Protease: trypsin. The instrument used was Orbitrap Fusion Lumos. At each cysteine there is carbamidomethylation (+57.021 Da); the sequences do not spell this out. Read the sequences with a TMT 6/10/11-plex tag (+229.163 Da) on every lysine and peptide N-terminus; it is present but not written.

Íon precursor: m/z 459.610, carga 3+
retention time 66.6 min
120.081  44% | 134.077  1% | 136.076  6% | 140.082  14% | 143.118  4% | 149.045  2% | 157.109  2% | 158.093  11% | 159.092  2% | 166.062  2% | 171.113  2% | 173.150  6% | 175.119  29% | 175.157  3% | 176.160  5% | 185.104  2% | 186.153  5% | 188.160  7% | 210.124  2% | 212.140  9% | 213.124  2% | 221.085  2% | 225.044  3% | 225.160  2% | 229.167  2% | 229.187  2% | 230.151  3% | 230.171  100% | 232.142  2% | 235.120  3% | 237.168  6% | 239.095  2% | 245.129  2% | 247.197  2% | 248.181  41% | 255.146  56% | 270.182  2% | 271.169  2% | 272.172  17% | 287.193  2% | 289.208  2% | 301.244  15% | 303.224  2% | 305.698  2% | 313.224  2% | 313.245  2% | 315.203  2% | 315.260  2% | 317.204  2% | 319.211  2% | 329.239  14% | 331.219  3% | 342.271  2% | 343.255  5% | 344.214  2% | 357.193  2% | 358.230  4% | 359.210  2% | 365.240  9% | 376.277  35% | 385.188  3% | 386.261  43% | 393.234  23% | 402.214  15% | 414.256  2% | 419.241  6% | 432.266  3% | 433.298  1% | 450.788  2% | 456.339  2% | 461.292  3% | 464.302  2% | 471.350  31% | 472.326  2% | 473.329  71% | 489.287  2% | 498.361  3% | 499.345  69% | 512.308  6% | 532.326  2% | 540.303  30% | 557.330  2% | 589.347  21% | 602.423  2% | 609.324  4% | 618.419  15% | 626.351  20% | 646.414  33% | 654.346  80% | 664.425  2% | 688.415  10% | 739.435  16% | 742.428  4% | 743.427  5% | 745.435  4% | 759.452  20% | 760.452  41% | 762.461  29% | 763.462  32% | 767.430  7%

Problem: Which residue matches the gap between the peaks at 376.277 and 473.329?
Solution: The peaks are 97.052 apart, matching proline (P) with residue mass 97.053.

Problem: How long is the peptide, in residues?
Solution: 7 amino acid residues.

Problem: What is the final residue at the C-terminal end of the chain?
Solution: Lysine, i.e. K.

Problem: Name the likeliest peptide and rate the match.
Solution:
- YFNIHPK [highly likely, 90%]

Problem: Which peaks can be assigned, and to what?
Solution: {"120.081": "imm. F", "136.076": "imm. Y", "230.171": "whole tag", "237.168": "y2(2+)", "305.698": "y3(2+)", "365.240": "a1", "376.277": "y1", "393.234": "b1", "473.329": "y2", "512.308": "a2", "540.303": "b2", "626.351": "a3", "654.346": "b3", "739.435": "a4", "767.430": "b4"}

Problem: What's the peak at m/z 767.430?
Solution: m/z: 767.430 | Ion: b4 | Description: the first 4 residues (YFNI), charge 1+